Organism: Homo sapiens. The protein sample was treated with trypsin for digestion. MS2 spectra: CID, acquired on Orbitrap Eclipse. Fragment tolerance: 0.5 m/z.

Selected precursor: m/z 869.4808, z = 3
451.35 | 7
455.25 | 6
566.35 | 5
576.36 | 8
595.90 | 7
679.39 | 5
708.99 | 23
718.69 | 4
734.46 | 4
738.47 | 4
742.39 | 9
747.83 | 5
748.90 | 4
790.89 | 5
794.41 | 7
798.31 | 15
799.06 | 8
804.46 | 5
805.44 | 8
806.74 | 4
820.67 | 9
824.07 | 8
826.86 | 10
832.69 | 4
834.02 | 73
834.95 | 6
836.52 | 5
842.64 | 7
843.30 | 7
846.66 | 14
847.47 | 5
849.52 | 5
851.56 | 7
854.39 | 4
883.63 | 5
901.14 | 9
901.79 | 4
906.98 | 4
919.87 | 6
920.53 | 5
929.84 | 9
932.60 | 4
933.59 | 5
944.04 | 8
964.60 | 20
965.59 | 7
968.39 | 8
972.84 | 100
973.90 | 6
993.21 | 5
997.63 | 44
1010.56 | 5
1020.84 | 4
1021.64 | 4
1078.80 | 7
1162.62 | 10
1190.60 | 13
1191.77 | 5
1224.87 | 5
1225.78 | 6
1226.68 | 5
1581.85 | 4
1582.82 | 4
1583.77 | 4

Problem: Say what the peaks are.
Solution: 451.35 (y1) | 566.35 (y2) | 595.90 (b8++) | 679.39 (y3) | 708.99 (y10++) | 742.39 (b11++) | 794.41 (y4) | 805.44 (b4) | 842.64 (b13++) | 906.98 (b14++) | 964.60 (b15++) | 1010.56 (y6) | 1078.80 (b17++) | 1162.62 (a8) | 1190.60 (b8) | 1191.77 (b8 isotope)

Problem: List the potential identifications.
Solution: [TMTpro]-RQSENISAPPVLSEDIDK[TMTpro] (98%)

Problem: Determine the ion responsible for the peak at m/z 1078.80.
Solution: m/z 1078.80, ion b17++, the first 17 residues (RQSENISAPPVLSEDID), charge 2+.